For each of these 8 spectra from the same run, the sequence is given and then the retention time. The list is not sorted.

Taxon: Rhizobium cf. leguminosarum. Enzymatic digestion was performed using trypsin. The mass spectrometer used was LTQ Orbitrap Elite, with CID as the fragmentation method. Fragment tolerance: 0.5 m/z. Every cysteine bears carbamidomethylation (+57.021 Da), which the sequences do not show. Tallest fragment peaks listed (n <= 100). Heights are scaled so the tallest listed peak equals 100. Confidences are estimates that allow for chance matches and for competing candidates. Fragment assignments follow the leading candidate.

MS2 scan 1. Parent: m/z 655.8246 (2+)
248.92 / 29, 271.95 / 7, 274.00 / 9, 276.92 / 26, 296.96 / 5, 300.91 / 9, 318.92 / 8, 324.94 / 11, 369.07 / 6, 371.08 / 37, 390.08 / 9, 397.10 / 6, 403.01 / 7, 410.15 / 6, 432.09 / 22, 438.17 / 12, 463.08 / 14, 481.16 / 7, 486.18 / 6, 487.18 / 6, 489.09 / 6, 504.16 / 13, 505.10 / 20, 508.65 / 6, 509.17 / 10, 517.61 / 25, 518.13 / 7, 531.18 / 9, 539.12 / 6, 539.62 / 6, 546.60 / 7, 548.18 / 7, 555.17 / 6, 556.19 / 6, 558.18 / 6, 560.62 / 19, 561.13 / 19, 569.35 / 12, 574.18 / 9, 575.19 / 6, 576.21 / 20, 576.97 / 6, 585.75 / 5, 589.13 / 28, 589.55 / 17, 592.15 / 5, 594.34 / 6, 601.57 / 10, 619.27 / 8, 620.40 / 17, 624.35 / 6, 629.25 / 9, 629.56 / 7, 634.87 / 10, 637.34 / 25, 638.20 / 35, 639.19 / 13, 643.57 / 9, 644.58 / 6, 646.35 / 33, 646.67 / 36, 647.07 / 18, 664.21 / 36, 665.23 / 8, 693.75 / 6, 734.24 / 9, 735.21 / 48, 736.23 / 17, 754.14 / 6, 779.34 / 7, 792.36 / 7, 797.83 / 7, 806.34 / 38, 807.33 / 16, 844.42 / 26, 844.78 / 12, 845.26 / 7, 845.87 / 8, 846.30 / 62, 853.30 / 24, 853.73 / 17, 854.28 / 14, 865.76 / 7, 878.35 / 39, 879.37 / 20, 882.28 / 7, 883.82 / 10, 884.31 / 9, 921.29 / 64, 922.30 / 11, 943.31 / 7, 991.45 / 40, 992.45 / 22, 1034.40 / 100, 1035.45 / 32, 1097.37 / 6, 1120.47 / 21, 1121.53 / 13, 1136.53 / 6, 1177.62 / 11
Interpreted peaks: y2 +VR (274.00) | y3 +E (403.01) | y4 +T (504.16) | y5 +C (664.21) | y6 +A (735.21) | y7 +A (806.34) | y8 +D (921.29) | y9 +L (1034.40) | y10++ +I (574.18) | b2 +YI (276.92) | b3 +L (390.08) | b4 +D (505.10) | b5 +A (576.21) | b10 (1136.53) | y4-H2O (486.18) | b5-H2O (558.18) | b6-H2O (629.25) | a5 (548.18) | a6 (619.27) | a7 (779.34) | precursor-H2O++ (646.67) | y5 M+1 (665.23) | y6 M+1 (736.23) | y8 M+1 (922.30) | y9 M+1 (1035.45)
Match: YILDAACTEVR (0.99)
RT: 52.1 min

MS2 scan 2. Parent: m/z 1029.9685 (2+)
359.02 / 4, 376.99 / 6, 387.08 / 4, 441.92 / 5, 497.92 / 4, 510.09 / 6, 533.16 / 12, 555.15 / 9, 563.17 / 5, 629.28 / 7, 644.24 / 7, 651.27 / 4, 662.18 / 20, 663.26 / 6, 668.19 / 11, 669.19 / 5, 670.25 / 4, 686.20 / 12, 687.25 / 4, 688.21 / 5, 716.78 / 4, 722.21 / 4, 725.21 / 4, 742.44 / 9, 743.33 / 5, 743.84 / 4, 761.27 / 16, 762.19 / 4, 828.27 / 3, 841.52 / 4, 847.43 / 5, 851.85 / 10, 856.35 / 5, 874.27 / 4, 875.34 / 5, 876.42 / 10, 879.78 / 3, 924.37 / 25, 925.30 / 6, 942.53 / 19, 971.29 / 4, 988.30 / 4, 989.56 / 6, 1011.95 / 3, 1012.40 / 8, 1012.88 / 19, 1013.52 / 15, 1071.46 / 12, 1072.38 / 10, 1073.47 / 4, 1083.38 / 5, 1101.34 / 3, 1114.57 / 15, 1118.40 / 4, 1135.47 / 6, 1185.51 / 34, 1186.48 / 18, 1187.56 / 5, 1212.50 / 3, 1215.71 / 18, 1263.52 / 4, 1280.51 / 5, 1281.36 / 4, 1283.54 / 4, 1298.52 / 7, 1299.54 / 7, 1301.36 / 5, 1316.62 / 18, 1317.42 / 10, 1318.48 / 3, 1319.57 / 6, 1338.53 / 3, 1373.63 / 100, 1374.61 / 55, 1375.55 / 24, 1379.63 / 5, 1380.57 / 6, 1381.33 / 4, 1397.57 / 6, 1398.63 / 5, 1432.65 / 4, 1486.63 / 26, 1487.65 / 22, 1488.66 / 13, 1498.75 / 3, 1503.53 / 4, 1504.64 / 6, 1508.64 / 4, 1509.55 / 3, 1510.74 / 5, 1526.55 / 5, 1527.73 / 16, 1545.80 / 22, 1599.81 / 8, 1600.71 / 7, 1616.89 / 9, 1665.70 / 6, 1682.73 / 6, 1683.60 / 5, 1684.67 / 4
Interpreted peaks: y3 +DDK (376.99) | y5 +GV (533.16) | y6 +E (662.18) | y7 +V (761.27) | y8 +Y (924.37) | y9 +F (1071.46) | y10 +N (1185.51) | y11 +M (1316.62) | y12 +G (1373.63) | y13 +L (1486.63) | y13++ (743.84) | y14 +L (1599.81) | b4 (359.02) | b7 +TLL (686.20) | b9 +GM (874.27) | b10 +N (988.30) | b11 +F (1135.47) | b13 +YV (1397.57) | b14 +E (1526.55) | y6-H2O (644.24) | y11-NH3 (1299.54) | b6-H2O (555.15) | b7-H2O (668.19) | b8-H2O (725.21) | b9-H2O (856.35) | b10-NH3 (971.29) | b11-NH3 (1118.40) | b12-H2O (1280.51) | b13-H2O (1379.63) | b13-NH3 (1380.57) | b14-H2O (1508.64) | b16-NH3 (1665.70) | y6 M+1 (663.26) | b7-H2O M+1 (669.19) | y7 M+1 (762.19) | y8 M+1 (925.30) | y9 M+1 (1072.38) | y10 M+1 (1186.48) | b12-H2O M+1 (1281.36) | y11 M+1 (1317.42) | y12 M+1 (1374.61) | b13 M+1 (1398.63) | y13 M+1 (1487.65) | y14 M+1 (1600.71)
Match: ADDGTLLGMNFYVEGVDDK (0.99)
RT: 98.1 min

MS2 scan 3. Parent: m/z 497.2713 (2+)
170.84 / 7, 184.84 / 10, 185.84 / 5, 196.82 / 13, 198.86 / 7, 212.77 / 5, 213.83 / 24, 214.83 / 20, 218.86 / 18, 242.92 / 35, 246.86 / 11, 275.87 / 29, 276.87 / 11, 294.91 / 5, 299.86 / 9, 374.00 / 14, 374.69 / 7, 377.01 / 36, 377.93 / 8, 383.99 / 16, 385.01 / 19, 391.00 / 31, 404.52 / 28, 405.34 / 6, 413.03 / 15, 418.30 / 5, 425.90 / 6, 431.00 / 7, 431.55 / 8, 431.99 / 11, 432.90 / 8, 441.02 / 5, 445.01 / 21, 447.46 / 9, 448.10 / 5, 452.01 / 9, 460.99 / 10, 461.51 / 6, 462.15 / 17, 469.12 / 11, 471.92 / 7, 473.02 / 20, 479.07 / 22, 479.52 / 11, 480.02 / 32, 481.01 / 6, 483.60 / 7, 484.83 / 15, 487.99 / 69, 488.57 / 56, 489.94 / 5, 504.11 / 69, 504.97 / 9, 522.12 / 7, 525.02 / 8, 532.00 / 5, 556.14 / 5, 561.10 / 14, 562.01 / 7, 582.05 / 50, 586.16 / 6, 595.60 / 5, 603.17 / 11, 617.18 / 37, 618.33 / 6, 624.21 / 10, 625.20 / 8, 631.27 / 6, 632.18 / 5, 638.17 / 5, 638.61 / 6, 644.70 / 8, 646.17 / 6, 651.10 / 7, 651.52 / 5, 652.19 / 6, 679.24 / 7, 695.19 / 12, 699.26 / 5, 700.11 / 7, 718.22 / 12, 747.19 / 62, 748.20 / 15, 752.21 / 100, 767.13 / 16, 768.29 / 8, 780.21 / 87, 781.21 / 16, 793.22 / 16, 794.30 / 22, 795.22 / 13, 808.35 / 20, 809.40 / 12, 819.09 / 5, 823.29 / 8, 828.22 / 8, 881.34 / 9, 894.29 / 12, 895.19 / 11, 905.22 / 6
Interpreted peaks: y2 +TR (275.87) | y3 +D (391.00) | y4 +L (504.11) | y5 +I (617.18) | y6 +Y (780.21) | y7 +N (894.29) | b2 +VN (213.83) | b3 +Y (377.01) | b5 +IL (603.17) | b6 +D (718.22) | y3-NH3 (374.00) | b4-NH3 (473.02) | b5-NH3 (586.16) | b6-H2O (700.11) | precursor-H2O++ (487.99) | b3 M+1 (377.93) | y4 M+1 (504.97) | y5 M+1 (618.33) | y6 M+1 (781.21)
Match: VNYILDTR (0.99)
RT: 41.9 min

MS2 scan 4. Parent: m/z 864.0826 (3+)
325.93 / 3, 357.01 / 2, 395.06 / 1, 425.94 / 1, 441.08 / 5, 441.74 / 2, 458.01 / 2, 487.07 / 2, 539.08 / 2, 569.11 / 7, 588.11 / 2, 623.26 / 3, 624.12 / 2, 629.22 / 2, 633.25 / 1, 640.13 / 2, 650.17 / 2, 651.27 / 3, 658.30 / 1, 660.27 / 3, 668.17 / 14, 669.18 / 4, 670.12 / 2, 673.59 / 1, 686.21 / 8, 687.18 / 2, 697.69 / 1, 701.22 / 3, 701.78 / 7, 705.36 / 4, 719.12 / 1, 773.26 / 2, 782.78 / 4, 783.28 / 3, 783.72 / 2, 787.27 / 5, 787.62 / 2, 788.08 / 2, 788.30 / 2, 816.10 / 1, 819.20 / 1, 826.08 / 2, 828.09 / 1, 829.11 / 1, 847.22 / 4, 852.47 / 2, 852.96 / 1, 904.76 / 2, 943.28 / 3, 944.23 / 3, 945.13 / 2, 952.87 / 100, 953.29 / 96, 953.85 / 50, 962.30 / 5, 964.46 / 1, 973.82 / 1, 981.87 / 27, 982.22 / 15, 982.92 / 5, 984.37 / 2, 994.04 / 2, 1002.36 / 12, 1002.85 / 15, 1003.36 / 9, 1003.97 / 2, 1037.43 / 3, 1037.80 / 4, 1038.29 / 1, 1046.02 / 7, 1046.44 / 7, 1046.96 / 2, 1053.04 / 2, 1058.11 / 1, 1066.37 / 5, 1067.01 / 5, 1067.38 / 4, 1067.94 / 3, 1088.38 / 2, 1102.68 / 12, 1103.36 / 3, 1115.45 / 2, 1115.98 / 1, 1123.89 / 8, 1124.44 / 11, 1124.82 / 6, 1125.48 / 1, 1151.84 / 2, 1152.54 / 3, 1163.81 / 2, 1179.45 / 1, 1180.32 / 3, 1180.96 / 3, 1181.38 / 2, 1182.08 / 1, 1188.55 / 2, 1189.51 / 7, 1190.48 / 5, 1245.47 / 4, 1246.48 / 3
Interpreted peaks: y9 (962.30) | y12 +PAD (1245.47) | y12++ (623.26) | y13++ +R (701.22) | y14++ +Y (782.78) | y17++ +PDQ (952.87) | y18++ +V (1002.85) | y19++ +Q (1066.37) | y20++ +D (1124.44) | b6 (686.21) | b7 +P (783.28) | b10 +DQY (1189.51) | b4-H2O (441.08) | b6-H2O (668.17) | b6 M+1 (687.18) | b10 M+1 (1190.48) | y12 M+1 (1246.48)
Match: ETLDQVPDQYRPADGMWTGIAAR (0.99)
RT: 74.9 min

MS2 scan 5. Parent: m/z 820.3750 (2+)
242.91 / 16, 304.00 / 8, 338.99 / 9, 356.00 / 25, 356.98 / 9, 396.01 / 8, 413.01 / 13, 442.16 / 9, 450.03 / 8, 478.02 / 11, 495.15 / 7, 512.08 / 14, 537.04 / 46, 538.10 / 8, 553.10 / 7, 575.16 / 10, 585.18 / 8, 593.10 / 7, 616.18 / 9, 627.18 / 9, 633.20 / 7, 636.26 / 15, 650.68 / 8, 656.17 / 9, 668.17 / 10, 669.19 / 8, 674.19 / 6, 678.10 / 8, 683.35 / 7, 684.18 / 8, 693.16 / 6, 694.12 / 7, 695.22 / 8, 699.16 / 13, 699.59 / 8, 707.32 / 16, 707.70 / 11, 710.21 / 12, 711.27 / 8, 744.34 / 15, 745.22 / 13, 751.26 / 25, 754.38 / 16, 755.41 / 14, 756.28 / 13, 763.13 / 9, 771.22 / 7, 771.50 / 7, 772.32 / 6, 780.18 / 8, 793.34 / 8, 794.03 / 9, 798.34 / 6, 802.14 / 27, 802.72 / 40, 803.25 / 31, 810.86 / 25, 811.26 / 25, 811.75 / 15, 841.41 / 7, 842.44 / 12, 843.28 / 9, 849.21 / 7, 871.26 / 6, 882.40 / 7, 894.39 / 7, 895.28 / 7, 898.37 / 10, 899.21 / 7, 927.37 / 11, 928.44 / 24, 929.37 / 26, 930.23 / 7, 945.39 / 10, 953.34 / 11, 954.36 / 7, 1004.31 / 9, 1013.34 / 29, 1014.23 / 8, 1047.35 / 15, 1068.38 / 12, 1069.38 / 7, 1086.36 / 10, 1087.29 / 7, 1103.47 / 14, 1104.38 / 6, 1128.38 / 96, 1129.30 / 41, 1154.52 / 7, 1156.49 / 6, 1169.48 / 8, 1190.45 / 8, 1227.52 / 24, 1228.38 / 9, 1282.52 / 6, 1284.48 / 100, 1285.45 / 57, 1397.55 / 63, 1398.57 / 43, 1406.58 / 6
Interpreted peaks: y5 (537.04) | y6 +V (636.26) | y7 +D (751.26) | y8 +F (898.37) | y9 +D (1013.34) | y10 +D (1128.38) | y11 +V (1227.52) | y12 +G (1284.48) | y13 +L (1397.55) | b2 +NQ (242.91) | b3 +L (356.00) | b4 +G (413.01) | b5 +V (512.08) | b6 +D (627.18) | b9 +DFD (1004.31) | b10 +V (1103.47) | b11 +S (1190.45) | b13 +TD (1406.58) | b3-NH3 (338.99) | b4-NH3 (396.01) | b5-NH3 (495.15) | b8-H2O (871.26) | b10-NH3 (1086.36) | precursor-H2O++ (811.26) | y5 M+1 (538.10) | y8 M+1 (899.21) | y9 M+1 (1014.23) | b10-NH3 M+1 (1087.29) | b10 M+1 (1104.38) | y10 M+1 (1129.30) | y11 M+1 (1228.38) | y12 M+1 (1285.45) | y13 M+1 (1398.57)
Match: NQLGVDDFDVSTDSK (0.99)
RT: 57.3 min

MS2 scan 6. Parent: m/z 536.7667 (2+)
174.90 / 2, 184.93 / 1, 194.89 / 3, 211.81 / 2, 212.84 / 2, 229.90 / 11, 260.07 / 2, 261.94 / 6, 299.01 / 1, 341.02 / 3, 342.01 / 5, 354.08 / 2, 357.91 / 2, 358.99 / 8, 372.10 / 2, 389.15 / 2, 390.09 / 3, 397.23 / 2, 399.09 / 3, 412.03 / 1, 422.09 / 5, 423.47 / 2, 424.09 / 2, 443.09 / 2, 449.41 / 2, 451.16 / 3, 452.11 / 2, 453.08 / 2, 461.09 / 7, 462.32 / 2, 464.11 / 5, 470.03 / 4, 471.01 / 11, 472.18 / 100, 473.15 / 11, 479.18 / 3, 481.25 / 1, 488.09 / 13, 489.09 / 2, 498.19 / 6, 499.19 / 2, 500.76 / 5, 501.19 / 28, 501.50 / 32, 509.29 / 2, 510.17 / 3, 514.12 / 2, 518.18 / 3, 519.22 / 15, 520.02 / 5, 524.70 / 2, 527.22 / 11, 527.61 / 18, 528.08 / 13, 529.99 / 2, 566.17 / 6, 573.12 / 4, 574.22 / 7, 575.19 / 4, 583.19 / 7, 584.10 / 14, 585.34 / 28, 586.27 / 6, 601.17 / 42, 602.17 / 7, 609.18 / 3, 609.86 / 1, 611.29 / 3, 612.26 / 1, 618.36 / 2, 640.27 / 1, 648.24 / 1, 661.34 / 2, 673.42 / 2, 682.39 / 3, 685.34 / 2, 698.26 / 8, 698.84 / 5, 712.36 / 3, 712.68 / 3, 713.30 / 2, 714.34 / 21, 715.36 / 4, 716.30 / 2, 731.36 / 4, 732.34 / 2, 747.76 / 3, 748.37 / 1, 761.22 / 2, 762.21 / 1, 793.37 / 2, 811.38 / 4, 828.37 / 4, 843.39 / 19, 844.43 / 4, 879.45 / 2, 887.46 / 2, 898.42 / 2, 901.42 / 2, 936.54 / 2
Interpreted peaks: y4 (472.18) | y5 +L (585.34) | y6 +E (714.34) | y7 +E (843.39) | b2 +DN (229.90) | b3 +E (358.99) | b4 +E (488.09) | b5 +L (601.17) | b6 +P (698.26) | b7 +L (811.38) | b3-H2O (341.02) | b3-NH3 (342.01) | b4-NH3 (471.01) | b5-H2O (583.19) | b5-NH3 (584.10) | b7-H2O (793.37) | precursor-H2O++ (527.61) | y4 M+1 (473.15) | b4 M+1 (489.09) | y5 M+1 (586.27) | b5 M+1 (602.17) | y6 M+1 (715.36) | y7 M+1 (844.43)
Match: DNEELPLSR (0.99)
RT: 39.1 min

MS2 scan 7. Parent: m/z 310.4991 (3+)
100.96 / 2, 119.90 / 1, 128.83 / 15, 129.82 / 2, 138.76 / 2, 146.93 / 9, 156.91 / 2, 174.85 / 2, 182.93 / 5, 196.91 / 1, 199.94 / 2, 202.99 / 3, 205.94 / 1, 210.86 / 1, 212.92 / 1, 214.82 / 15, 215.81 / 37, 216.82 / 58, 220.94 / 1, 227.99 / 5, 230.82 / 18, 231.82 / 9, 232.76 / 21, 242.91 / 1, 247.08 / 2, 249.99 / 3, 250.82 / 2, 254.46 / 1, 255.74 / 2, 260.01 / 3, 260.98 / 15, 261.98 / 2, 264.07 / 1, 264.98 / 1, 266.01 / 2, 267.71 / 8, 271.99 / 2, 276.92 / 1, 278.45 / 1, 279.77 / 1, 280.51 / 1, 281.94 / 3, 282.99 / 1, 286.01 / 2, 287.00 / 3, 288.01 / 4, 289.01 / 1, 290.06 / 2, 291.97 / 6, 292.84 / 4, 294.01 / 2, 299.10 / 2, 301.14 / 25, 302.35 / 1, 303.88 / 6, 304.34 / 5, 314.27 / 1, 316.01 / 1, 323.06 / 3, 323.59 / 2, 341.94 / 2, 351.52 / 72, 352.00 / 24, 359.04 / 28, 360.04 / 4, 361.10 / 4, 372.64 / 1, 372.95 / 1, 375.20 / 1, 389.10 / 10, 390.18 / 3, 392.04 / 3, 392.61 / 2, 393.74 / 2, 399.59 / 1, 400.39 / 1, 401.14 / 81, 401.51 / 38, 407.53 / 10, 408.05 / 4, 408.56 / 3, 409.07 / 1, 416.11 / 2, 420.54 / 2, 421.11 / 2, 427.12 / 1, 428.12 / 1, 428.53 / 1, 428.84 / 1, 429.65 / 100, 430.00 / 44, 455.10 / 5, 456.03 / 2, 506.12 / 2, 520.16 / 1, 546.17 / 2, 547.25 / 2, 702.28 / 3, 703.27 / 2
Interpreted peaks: y1 +K (146.93) | y4 +DHF (546.17) | y5+++ +V (215.81) | y6 +G (702.28) | y6++ (351.52) | y7++ +V (401.14) | y8++ +G (429.65) | b3 +AGV (227.99)
Match: AGVGVDHFK (0.99)
RT: 22.9 min

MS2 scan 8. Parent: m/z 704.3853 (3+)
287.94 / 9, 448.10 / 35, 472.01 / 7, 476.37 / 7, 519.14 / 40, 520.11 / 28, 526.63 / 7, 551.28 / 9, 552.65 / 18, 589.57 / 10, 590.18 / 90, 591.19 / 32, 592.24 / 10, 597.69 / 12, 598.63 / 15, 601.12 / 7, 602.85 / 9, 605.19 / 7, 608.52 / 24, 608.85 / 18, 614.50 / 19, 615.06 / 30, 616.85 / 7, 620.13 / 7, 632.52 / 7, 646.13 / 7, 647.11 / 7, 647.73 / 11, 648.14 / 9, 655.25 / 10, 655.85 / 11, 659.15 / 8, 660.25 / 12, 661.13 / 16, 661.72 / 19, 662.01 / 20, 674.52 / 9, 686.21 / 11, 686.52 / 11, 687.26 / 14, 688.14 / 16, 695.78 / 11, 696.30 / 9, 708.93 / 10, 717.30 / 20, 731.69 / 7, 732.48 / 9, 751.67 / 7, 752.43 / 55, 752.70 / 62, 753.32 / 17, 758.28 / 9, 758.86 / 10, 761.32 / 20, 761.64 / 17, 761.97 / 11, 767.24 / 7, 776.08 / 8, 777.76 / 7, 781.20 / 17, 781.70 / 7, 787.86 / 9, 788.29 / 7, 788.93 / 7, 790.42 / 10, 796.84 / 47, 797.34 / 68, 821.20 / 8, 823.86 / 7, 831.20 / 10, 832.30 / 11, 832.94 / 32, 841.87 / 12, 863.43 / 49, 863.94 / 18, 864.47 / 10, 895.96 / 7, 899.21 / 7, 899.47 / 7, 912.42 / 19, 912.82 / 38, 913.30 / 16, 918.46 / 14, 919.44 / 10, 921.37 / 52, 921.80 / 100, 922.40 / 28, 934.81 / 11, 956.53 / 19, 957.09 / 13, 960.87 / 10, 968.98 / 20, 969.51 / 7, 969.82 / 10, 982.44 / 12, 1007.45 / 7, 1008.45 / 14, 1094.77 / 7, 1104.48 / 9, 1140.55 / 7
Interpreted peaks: y2 +LR (287.94) | y3 +C (448.10) | y4 +A (519.14) | y5 +A (590.18) | y7 +SI (790.42) | y9 +GA (918.46) | y12++ +HYV (659.15) | y13++ +G (688.14) | y15++ +VS (781.20) | y18++ +PAL (921.80) | b6 (551.28) | b16++ (761.32) | b17++ +A (797.34) | b18++ +A (832.94) | b19++ +C (912.82) | b20++ +L (968.98) | b13-H2O++ (616.85) | b16-H2O++ (752.43) | y5 M+1 (591.19) | y9 M+1 (919.44)
Match: GLVPALVSGHYVGASIAACLR (0.99)
RT: 84.7 min